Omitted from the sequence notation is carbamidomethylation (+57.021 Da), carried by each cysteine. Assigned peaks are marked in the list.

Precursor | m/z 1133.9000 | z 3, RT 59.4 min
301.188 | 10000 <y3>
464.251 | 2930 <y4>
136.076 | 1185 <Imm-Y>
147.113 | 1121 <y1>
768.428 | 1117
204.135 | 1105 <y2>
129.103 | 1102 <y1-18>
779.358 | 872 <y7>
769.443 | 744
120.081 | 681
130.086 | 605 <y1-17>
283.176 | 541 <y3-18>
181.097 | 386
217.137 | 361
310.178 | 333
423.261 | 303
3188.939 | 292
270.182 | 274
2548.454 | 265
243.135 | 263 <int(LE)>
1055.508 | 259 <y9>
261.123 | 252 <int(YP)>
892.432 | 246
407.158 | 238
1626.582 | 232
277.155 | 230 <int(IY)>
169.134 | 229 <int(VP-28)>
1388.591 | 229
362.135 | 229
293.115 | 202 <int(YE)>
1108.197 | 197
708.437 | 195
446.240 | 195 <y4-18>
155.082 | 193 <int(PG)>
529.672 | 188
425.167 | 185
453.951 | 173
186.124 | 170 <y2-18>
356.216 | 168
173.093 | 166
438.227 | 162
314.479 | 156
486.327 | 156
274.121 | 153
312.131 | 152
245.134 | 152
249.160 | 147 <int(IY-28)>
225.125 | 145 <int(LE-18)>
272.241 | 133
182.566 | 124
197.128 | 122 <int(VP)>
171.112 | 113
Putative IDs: {"LVPVLENSQGQLIYESAITCEYLDEAYPGK": "60%"}
Observed mass: 3398.678 Da

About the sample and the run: The sample was taken from Homo sapiens. How were the ions fragmented? By HCD.